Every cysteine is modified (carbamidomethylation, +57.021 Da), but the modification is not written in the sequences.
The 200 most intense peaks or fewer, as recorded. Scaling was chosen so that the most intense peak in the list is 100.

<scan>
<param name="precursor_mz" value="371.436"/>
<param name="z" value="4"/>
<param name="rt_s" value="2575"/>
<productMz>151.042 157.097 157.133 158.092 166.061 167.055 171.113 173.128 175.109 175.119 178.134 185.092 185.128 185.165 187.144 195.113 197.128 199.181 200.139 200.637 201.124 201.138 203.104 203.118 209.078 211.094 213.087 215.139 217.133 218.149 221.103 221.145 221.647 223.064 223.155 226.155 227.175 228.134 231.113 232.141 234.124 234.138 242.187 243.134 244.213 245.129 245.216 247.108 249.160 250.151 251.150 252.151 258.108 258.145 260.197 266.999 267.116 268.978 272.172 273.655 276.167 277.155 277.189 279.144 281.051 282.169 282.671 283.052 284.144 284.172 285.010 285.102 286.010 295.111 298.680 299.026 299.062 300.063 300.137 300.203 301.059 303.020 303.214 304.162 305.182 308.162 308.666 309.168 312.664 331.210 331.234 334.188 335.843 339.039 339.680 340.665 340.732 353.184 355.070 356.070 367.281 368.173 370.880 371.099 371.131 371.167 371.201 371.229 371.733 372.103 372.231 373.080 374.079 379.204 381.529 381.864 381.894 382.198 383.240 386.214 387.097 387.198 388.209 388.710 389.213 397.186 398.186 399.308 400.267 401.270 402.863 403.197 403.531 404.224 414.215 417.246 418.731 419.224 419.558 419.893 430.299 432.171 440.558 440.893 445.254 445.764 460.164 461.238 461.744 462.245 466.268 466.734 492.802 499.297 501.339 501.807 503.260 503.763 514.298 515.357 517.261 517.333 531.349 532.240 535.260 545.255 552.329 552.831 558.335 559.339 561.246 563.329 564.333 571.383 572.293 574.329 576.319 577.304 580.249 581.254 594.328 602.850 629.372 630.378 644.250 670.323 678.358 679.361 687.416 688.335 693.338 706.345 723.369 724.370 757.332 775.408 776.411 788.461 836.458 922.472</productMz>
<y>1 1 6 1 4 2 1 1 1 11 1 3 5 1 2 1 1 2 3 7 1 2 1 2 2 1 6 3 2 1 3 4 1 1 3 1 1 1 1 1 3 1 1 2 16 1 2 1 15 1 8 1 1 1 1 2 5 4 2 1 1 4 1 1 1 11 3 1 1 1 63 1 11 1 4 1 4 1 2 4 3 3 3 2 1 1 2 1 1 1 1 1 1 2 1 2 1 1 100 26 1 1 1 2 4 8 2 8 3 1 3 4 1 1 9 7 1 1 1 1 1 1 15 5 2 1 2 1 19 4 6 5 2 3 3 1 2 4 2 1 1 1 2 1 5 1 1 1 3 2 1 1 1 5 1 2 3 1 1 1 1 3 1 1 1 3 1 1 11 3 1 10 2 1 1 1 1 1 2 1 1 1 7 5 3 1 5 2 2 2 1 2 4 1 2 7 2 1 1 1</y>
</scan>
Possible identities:
1. YLHM(ox)FPDYPKR - very high
PTMs: oxidation on M4
Molecular formula: C70H99N17O17S
Share of listed intensity explained: 25%
Organism: Entamoeba histolytica
Observed mass: 1481.715 Da
Residues the ladder does not order: none
Annotated peaks:
| m/z | ion |
|---|---|
| 175.12 | y1 |
| 303.21 | y2 |
| 400.27 | y3 |
| 200.64 | y3++ |
| 563.33 | y4 |
| 282.17 | y4++ |
| 678.36 | y5 |
| 339.68 | y5++ |
| 775.41 | y6 |
| 388.21 | y6++ |
| 922.47 | y7 |
| 461.74 | y7++ |
| 308.16 | y7+++ |
| 535.26 | y8++ |
| 402.86 | y9+++ |
| 440.56 | y10+++ |
| 277.16 | b2 |
| 414.22 | b3 |
| 561.25 | b4 |
| 158.09 | y1-NH3 |
| 383.24 | y3-NH3 |
| 273.66 | y4-NH3++ |
| 379.20 | y6-H2O++ |
| 503.26 | y8-CH4SO++ |
| 249.16 | a2 |
| 398.19 | internal LHM(ox) |
| 432.17 | internal HM(ox)F |
| 545.26 | internal LHM(ox)F |
| 201.14 | y3++ M+1 |
| 282.67 | y4++ M+1 |
| 388.71 | y6++ M+1 |
| 389.21 | y6++ M+2 |
| 401.27 | y3 M+1 |
| 403.20 | y9+++ M+1 |
| 403.53 | y9+++ M+2 |
| 440.89 | y10+++ M+1 |
| 462.25 | y7++ M+1 |
| 503.76 | y8-CH4SO++ M+1 |
| 564.33 | y4 M+1 |
| 679.36 | y5 M+1 |
| 776.41 | y6 M+1 |

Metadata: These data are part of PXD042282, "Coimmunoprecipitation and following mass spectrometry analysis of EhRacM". Sample: Entamoeba histolytica HM-1:IMSS. The sample: strain: HM-1:IMSS; material: trophozoites; genotype: HA-EhRacM overexpression; treatment: DSP crosslinking; medium: BIS medium; extract: anti-HA co-immunoprecipitation eluate. Proteins were cut into peptides with trypsin. The instrument used was Orbitrap Fusion Lumos.